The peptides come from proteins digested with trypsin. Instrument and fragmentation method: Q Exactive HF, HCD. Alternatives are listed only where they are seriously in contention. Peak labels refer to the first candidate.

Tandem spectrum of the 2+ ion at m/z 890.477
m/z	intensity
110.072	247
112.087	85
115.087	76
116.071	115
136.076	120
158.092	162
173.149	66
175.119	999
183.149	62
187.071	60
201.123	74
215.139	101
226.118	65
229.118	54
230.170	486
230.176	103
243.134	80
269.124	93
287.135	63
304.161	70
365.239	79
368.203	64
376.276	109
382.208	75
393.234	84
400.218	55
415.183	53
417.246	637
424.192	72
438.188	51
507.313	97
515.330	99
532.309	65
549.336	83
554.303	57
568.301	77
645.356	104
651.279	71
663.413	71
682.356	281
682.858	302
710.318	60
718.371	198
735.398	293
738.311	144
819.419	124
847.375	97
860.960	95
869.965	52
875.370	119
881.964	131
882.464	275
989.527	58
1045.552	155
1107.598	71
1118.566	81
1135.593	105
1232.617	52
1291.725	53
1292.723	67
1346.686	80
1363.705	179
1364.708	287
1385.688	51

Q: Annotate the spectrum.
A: y(1) = 175.12, y(2) = 304.16, y(3) = 417.25, y(5) = 645.36, y(9) = 1045.55, b(1) = 393.23, b(2) = 549.34, b(4) = 735.40, b(8) = 1135.59, b(8)(2+) = 568.30, b(10) = 1363.71, b(10)(2+) = 682.36, y(1)-NH3 = 158.09, y(2)-NH3 = 287.14, y(3)-NH3 = 400.22, b(2)-NH3 = 532.31, b(4)-NH3 = 718.37, b(5)-NH3 = 819.42, b(7)-NH3 = 989.53, b(8)-NH3 = 1118.57, b(10)-NH3 = 1346.69, a(1) = 365.24, a(8) = 1107.60, p-NH3(2+) = 881.96, internal AD = 187.07, internal LD-CO = 201.12, internal TL = 215.14, internal LD = 229.12, internal EL = 243.13, internal GELD = 415.18, imm R-NH3 = 112.09, imm Y = 136.08, whole tag = 230.17, b(10)(2+)+i = 682.86, p-NH3(2+)+i = 882.46, b(10)+i = 1364.71

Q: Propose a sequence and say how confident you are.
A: (tmt)-YRADTLGELDLER
Match probability: 99%
Other contenders: nothing close

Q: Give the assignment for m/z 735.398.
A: At m/z 735.398: b(4), corresponding to the first 4 residues (YRAD), charge 1+.

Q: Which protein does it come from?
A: Acyl-coenzyme A thioesterase 1 (ACOT1, Q86TX2), residues 52 to 64 (other genes whose proteins hold it: 1).

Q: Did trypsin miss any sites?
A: 1 (after R2).

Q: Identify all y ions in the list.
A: y1, y2, y3, y5 and y9.